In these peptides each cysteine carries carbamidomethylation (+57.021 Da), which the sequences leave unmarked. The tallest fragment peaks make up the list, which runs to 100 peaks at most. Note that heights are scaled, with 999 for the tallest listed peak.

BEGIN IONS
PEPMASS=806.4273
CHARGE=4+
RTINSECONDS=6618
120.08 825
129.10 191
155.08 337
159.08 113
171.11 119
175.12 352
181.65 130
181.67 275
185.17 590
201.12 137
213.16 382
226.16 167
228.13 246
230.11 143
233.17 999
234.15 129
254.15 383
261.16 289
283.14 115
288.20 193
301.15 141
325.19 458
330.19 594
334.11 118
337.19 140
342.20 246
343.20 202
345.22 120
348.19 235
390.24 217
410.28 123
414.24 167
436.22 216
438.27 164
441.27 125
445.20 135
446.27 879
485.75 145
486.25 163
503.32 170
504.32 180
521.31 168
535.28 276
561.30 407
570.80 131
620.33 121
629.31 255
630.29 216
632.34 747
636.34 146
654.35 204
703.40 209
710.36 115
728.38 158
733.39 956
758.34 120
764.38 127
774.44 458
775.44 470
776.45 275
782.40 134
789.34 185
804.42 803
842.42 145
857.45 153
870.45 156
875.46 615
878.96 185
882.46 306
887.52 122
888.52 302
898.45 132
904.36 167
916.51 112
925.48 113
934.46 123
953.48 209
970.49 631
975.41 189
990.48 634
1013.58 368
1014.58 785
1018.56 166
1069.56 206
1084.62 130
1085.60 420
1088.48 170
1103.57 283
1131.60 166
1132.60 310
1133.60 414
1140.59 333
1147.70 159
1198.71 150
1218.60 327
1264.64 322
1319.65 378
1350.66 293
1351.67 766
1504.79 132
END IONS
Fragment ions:
| m/z | ion |
|---|---|
| 175.12 | y1 |
| 288.20 | y2 |
| 345.22 | y3 |
| 446.27 | y4 |
| 561.30 | y5 |
| 632.34 | y6 |
| 733.39 | y7 |
| 804.42 | y8 |
| 875.46 | y9 |
| 990.48 | y10 |
| 1103.57 | y11 |
| 1218.60 | y12 |
| 1319.65 | y13 |
| 878.96 | y18²⁺ |
| 213.16 | b2 |
| 342.20 | b3 |
| 441.27 | b4 |
| 728.38 | b7 |
| 842.42 | b8 |
| 970.49 | b9 |
| 1069.56 | b10 |
| 1140.59 | b11 |
| 857.45 | y9-H2O |
| 870.45 | y18-NH3²⁺ |
| 934.46 | y19-NH3²⁺ |
| 710.36 | b7-H2O |
| 953.48 | b9-NH3 |
| 185.17 | a2 |
| 228.13 | internal-GVA |
| 254.15 | internal-PGV |
| 283.14 | internal-QPG |
| 325.19 | internal-VQP |
| 438.27 | internal-PGVAL |
| 445.20 | internal-EVDT |
Candidate: VLEVDTANQVAVVQPGVALTDLDAATADTGLR, probability 0.99
Molecular formula: C138H232N38O50
Theoretical neutral mass: 3221.6780 Da
Precursor mass error: +0.7 ppm
Explained intensity: 42%
Bond coverage: 22 of 31
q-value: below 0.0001
Protein's organism: Mycobacterium tuberculosis
Precursor neutral mass: 3221.680 Da
Stretches of unproven order: V1-L2, D5-A7, V12-Q14, P15-L19
Further peaks fit a co-eluting peptide: FLSMDEIAAEIGVSK/2 at m/z 805.41, with y2 234.15, b2 261.16, b3 348.19, y4 390.24, y5 503.32, y7 703.40, y8 774.44, y9 887.52, y11 1131.60

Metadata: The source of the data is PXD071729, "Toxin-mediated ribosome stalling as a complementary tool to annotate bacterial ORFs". The sample is from Mycobacterium tuberculosis H37Rv. The protease here was trypsin. Run on Orbitrap Eclipse.